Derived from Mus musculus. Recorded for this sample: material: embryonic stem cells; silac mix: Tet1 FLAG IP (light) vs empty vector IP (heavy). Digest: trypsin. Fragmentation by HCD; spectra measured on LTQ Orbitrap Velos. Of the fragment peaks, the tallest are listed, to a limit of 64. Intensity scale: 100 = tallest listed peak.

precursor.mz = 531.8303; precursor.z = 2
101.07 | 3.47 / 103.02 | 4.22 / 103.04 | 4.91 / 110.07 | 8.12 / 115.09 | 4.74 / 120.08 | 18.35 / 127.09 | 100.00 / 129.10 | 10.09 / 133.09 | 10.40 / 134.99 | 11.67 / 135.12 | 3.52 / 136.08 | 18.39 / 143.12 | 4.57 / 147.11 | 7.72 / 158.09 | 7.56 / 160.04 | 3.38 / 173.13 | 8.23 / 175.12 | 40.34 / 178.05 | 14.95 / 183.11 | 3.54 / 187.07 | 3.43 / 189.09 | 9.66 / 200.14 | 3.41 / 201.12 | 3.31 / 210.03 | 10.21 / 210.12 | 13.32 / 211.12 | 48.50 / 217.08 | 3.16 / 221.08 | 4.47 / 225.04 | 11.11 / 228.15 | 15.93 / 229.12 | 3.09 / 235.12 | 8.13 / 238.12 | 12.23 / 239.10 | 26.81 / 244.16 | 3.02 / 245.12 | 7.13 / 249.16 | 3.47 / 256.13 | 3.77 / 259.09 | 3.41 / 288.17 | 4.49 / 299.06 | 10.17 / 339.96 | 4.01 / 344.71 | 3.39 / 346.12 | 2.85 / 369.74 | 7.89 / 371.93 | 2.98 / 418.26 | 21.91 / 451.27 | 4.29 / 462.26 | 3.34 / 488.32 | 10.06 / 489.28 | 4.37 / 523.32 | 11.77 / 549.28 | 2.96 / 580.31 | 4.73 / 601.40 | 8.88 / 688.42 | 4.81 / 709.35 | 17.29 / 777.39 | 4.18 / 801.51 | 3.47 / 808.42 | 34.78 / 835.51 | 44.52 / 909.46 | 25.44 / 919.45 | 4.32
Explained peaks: 175.12 y1 | 488.32 y4 | 601.40 y5 | 369.74 y6²⁺ | 835.51 y7 | 418.26 y7²⁺ | 228.15 b2 | 462.26 b4 | 288.17 b5²⁺ | 688.42 b6 | 344.71 b6²⁺ | 801.51 b7 | 158.09 y1-NH3 | 245.12 y2-NH3 | 211.12 b2-NH3 | 523.32 parent-NH3²⁺ | 110.07 imm H
Assignment: ARPHLLLSR
P(correct): 99%
Mods: none | Monoisotopic mass: 1061.6458 Da | Mass error: +0.2 ppm | From protein: Polynucleotide 5'-hydroxyl-kinase NOL9 (Nol9, Q3TZX8)